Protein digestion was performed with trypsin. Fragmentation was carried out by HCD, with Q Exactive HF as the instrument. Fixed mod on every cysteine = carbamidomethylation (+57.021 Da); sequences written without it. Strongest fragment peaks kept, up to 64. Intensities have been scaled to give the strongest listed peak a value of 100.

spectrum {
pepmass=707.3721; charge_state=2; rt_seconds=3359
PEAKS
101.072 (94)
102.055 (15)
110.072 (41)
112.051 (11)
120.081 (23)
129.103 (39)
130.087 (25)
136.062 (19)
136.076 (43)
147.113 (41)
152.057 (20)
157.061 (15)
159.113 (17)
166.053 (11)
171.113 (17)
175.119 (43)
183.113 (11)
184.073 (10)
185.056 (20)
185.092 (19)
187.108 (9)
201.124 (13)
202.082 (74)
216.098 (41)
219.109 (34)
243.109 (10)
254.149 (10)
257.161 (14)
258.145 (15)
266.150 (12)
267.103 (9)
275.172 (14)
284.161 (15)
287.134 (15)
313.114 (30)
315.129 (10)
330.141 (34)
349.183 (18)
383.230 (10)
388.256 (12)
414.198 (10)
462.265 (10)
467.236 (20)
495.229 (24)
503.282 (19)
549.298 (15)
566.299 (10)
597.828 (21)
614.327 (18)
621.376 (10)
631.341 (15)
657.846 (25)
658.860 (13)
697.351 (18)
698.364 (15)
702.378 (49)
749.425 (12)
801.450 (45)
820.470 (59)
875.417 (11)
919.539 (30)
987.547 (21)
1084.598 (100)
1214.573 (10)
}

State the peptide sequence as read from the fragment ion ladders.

The neutral mass is 1412.730 Da for the 2+ precursor at m/z 707.3721.

Start at 19.018 (water plus a proton) and follow the y series from the C-terminus:
y1 147.113: +128.095 = K
y2 275.172: +128.059 = Q
y3 388.256: +113.084 = L/I
y4 503.282: +115.026 = D
y5 631.341: +128.059 = Q
y6 702.378: +71.037 = A
y7 801.450: +99.072 = V
y(n) 987.547: +186.097 = a mass that would fit W, or S + V
y(n) 1084.598: +97.051 = P
From the final y ion to the full peptide (MH+): 329.14 = a stretch of undetermined residues

b ladder (N-terminus first), start = proton (1.007):
b2 202.082: +201.075 = a mass that would fit N + S
b3 330.141: +128.059 = Q

Combined: <gap 201.075>QP<gap 186.097>VAQDLQK. These steps give only the mass of each gap. L is written for L/I.

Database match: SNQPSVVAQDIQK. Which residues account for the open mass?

201.075: SN, 201.075 by calculation
186.097: SV, 186.100 by calculation
The whole peptide comes to 1412.726 Da, against 1412.730 measured.

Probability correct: 99%
Annotation: y1 (147.11) | y2 (275.17) | y3 (388.26) | y4 (503.28) | y5 (631.34) | y6 (702.38) | y7 (801.45) | y9 (987.55) | y10 (1084.60) | b2 (202.08) | b3 (330.14) | y1-H2O (129.10) | y1-NH3 (130.09) | y2-H2O (257.16) | y2-NH3 (258.15) | y11-H2O²⁺ (597.83) | b2-H2O (184.07) | b2-NH3 (185.06) | b3-NH3 (313.11) | prec-H2O²⁺ (698.36) | internal PSV-H2O (266.15) | internal PSV (284.16) | internal AQD (315.13) | internal PSVV (383.23) | internal VAQD (414.20) | immonium Q (101.07)
Probably mixed in: VSGGGHVAQIYAVR [z=2] - y1 (175.12) | b2 (187.11) | b6 (495.23) | y5 (621.38) | y7 (820.47) | y8 (919.54)